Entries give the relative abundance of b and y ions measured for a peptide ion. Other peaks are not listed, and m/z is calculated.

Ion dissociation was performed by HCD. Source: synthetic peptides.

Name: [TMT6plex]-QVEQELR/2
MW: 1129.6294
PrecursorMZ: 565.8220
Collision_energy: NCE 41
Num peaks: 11
175.1190 91 y1
288.2030 100 y2
358.2288 64 b1
417.2456 3 y3
457.2972 41 b2
545.3042 29 y4
586.3398 66 b3
674.3468 12 y5
714.3984 53 b4
773.4152 26 y6
843.4410 49 b5

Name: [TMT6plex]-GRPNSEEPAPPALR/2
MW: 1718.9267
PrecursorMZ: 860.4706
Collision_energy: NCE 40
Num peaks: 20
175.1190 100 y1
288.2030 3 y2
500.2565 7 b7^2+
548.7828 8 b8^2+
553.3456 13 y5
584.3014 14 b9^2+
632.8278 10 b10^2+
681.3542 4 b11^2+
716.8727 4 b12^2+
717.3784 3 y13^2+
721.4355 36 y7
773.4148 5 b13^2+
850.4781 10 y8
870.4631 9 b6
999.5057 19 b7
1066.5527 3 y10
1096.5585 4 b8
1167.5956 16 b9
1277.6484 5 y12
1545.8223 8 b13

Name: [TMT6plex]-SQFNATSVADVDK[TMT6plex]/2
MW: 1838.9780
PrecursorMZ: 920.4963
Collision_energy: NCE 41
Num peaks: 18
317.2022 51 b1
376.2757 100 y1
445.2608 52 b2
491.3027 22 y2
590.3711 28 y3
592.3292 26 b3
705.3980 14 y4
706.3721 51 b4
776.4351 16 y5
777.4092 29 b5
875.5035 7 y6
878.4570 16 b6
962.5356 9 y7
965.4890 20 b7
1063.5833 7 y8
1064.5574 8 b8
1135.5945 3 b9
1250.6215 10 b10

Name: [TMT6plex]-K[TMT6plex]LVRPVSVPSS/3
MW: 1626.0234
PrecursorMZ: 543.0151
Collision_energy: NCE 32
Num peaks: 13
106.0499 10 y1
193.0819 11 y2
290.1347 99 y3
294.2177 5 b1^2+
350.7597 3 b2^2+
389.2031 2 y4
400.2939 2 b3^2+
478.3445 8 b4^2+
576.4051 4 b6^2+
619.9211 55 b7^2+
669.4553 100 b8^2+
761.4977 9 b10^2+
1040.6099 1 y10

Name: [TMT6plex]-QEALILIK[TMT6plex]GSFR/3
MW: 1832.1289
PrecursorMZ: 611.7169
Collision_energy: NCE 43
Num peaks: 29
120.0811 9 imm F
175.1190 100 y1
322.1874 4 y2
358.2288 20 b1
409.2194 2 y3
412.2530 2 y5^2+
466.2408 12 y4
468.7950 4 y6^2+
487.2714 25 b2
525.3371 5 y7^2+
558.3085 36 b3
581.8791 4 y8^2+
638.4211 7 y9^2+
671.3926 37 b4
673.9397 7 y10^2+
684.4550 4 b8^2+
712.9657 3 b9^2+
738.4610 6 y11^2+
756.4817 4 b10^2+
784.4766 19 b5
823.4988 6 y5
897.5607 8 b6
936.5828 6 y6
1010.6448 2 b7
1049.6669 9 y7
1162.7510 5 y8
1275.8350 2 y9
1346.8721 2 y10
1475.9147 1 y11

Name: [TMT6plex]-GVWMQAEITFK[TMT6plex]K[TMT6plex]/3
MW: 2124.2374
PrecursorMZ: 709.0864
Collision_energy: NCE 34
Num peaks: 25
287.1917 28 b1
367.2704 8 y2^2+
376.2757 67 y1
386.2601 78 b2
440.8047 28 y3^2+
491.3285 67 y4^2+
547.8705 100 y5^2+
572.3394 52 b3
612.3918 23 y6^2+
647.9104 39 y7^2+
711.9397 41 y8^2+
733.5336 30 y2
777.4599 40 y9^2+
831.4385 28 b5
870.4996 64 y10^2+
875.4918 28 b11^2+
880.6021 27 y3
902.4756 21 b6
920.0338 11 y11^2+
981.6497 37 y4
1031.5182 44 b7
1094.7338 9 y5
1144.6022 10 b8
1223.7764 9 y6
1294.8135 6 y7